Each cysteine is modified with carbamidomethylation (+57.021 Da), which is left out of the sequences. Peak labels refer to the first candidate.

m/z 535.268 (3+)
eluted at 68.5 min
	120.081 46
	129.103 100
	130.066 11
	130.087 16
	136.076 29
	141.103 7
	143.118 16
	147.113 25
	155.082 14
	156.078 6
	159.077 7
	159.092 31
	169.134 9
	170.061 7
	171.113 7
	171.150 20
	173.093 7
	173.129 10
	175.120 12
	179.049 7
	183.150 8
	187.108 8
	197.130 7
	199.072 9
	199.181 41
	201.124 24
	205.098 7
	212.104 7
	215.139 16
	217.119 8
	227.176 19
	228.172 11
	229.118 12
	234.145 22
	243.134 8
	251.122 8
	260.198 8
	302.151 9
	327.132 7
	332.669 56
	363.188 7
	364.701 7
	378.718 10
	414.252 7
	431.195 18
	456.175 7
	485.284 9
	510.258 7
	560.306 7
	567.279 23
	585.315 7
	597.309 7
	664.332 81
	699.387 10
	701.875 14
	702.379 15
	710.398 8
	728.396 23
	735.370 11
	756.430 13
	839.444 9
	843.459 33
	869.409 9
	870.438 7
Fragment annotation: 147.113 is y1 +K | 234.145 is y2 +S | 363.188 is y3 +E | 510.258 is y4 +F | 567.279 is y5 +G | 664.332 is y6 +P | 332.669 is y6 2+ | 735.370 is y7 +A | 228.172 is b2 +VK | 414.252 is b3 +W | 129.103 is y1-H2O | 130.087 is y1-NH3 | 217.119 is y2-NH3 | 173.093 is y3-H2O 2+ | 302.151 is int(PGF) | 327.132 is int(PND) | 431.195 is int(PGFE) | 456.175 is int(PNDE) | 120.081 is Imm-F | 159.092 is Imm-W
Best candidate: VKWPNDEAPGFESK
Estimated confidence: 0.99
Mods: none
Chemical formula: C73H106N18O23
Theoretical neutral mass: 1602.7678 Da
Bond coverage: 9 of 13
Taxon: Nematostella vectensis

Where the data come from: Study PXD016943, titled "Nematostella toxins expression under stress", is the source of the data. Sample source (organism): Nematostella vectensis. The study asks how abiotic stress affects venom (toxin) production in the sea anemone Nematostella vectensis from populations along a latitudinal cline. For proteomics, female polyps from a Massachusetts and a North Carolina population were exposed to a combined stress (heat, salinity, UV) or kept at control conditions, and their proteomes were compared by label-free quantification, with control and stress samples run in pairs and technical triplicates. Recorded for this sample: material: whole polyps (3 females pooled); strain: North Carolina population; treatment: control (20 °C, normal conditions). Proteolysis was carried out with trypsin. Run on Q Exactive, fragmented with HCD.